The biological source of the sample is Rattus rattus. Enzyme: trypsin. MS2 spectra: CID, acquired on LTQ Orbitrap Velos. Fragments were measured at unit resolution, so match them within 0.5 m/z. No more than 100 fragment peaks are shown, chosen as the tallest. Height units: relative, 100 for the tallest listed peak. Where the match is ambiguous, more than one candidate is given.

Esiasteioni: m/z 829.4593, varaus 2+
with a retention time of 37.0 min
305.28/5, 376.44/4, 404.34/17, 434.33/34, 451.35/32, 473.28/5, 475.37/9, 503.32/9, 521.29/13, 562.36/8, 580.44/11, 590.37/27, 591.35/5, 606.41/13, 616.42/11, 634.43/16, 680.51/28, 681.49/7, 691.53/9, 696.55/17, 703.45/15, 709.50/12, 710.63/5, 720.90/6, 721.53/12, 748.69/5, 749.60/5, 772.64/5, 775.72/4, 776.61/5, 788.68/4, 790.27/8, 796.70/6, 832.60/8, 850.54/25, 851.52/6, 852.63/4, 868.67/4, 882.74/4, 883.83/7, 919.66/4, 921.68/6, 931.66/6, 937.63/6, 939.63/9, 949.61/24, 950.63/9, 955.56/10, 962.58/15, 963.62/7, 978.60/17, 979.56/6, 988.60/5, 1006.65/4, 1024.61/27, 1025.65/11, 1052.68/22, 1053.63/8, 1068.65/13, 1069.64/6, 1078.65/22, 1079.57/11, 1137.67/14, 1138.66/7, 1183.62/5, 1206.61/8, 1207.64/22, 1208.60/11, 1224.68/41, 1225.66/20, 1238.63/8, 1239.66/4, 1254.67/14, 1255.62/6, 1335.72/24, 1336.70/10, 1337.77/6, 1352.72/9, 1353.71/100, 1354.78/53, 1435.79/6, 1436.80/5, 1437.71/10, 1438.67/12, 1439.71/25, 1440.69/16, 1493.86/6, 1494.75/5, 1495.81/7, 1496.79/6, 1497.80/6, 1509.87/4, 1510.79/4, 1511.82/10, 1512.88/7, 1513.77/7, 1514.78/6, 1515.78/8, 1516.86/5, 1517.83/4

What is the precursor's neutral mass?
1656.904 Da, found by subtracting 1.00728 from the m/z and multiplying the difference by 2.

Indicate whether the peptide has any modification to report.
Yes. Modification entry: an iTRAQ 8-plex tag on the N-terminus and an iTRAQ 8-plex tag on K9.

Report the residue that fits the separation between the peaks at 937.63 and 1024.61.
Delta = 86.98; match: serine (S) (residue mass 87.03).

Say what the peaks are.
b(1): 434.33
y(1): 451.35
b(2)-H2O: 503.32
b(2): 521.29
y(2)-H2O: 562.36
y(2): 580.44
a(3): 606.41
b(3)-H2O: 616.42
b(3): 634.43
y(3)-H2O: 691.53
b(4)-H2O: 703.45
y(3): 709.50
y(3) isotope: 710.63
b(4): 721.53
b(5)-H2O: 832.60
b(5): 850.54
b(5) isotope: 851.52
b(6)-H2O: 931.66
y(5): 937.63
b(6): 949.61
b(6) isotope: 950.63
y(6)-H2O: 1006.65
y(6): 1024.61
y(6) isotope: 1025.65
b(7): 1078.65
b(7) isotope: 1079.57
y(7): 1137.67
y(7) isotope: 1138.66
y(8)-H2O: 1206.61
b(8): 1207.64
b(8) isotope: 1208.60
y(8): 1224.68
y(8) isotope: 1225.66

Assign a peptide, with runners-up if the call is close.
[iTRAQ8plex]-ESLSEVEEK[iTRAQ8plex]
Est. probability: 99%
Runners-up: n/a